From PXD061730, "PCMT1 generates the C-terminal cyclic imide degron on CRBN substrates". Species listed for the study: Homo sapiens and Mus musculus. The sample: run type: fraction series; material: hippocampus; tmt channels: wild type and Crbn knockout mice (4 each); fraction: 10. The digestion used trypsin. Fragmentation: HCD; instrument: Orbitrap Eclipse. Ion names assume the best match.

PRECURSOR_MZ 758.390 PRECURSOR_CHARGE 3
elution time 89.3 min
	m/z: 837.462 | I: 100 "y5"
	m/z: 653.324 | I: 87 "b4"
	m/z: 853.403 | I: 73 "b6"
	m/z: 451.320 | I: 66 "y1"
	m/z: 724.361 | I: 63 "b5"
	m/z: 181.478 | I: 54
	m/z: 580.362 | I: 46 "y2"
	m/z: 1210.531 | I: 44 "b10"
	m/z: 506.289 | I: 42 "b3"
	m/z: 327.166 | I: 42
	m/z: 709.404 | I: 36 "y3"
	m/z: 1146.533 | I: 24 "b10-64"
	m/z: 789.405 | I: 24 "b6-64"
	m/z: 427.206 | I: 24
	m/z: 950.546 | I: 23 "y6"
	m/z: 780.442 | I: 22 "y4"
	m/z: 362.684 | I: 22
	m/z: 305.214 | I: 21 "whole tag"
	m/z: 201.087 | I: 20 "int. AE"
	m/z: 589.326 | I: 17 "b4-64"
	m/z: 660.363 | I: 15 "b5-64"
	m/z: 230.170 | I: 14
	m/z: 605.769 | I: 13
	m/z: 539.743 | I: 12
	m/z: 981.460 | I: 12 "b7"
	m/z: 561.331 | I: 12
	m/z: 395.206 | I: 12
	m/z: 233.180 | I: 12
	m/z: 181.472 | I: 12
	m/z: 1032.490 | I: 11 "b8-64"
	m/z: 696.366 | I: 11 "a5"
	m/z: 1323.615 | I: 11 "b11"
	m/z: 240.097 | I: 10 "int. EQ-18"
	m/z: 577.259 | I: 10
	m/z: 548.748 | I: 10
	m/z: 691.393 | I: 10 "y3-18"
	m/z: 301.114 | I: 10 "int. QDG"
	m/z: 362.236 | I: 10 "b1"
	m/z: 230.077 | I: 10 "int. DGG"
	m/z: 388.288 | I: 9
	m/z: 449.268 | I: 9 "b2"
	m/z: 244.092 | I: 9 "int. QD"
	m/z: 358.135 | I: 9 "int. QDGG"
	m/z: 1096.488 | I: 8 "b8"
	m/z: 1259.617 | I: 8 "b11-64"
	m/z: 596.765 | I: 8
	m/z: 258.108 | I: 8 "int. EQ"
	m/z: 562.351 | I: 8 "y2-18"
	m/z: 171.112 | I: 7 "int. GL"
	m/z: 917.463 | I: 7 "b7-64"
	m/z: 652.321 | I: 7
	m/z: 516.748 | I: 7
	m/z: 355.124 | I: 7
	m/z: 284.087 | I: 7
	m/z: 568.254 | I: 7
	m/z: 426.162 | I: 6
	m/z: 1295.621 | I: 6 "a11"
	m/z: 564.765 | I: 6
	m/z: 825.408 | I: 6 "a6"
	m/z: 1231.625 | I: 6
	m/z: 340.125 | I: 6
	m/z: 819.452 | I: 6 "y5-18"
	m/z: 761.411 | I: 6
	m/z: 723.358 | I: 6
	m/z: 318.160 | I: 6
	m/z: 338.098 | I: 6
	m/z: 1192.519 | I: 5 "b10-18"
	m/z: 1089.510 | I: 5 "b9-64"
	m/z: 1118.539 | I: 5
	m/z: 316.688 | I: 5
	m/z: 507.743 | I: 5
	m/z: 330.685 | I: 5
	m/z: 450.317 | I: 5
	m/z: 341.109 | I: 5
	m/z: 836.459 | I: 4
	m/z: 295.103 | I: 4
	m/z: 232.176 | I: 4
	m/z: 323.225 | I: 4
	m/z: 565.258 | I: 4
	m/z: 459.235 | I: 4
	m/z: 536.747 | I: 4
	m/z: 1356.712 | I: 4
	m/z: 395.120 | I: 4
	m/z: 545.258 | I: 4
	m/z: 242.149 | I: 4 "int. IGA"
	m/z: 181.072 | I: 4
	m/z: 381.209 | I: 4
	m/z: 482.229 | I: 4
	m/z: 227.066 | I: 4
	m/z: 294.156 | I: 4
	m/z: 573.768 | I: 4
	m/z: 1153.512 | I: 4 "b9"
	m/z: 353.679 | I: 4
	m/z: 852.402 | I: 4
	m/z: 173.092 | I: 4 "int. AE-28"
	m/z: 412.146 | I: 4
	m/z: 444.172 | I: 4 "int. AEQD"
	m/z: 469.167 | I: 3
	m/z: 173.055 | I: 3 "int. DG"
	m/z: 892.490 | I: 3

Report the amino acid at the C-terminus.
K, lysine.

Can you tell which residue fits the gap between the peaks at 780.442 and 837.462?
The spacing of 57.020 matches glycine (G), whose residue mass is 57.021.

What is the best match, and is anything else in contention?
{"[TMTpro]-GSGM[Oxidation]AEQDGGLIGAEEK[TMTpro]": "99%"}

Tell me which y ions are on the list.
y1, y2, y3, y4, y5 and y6.

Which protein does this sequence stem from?
Amyloid beta precursor like protein 2 (Aplp2, Q06335, Mus musculus), residues 569 to 585 (other genes whose proteins hold it: 1).

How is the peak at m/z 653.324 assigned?
m/z: 653.324 | Ion: b4 | Description: the first 4 residues (GSGM), charge 1+

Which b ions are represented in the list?
b1, b2, b3, b4, b5, b6, b7, b8, b9, b10 and b11.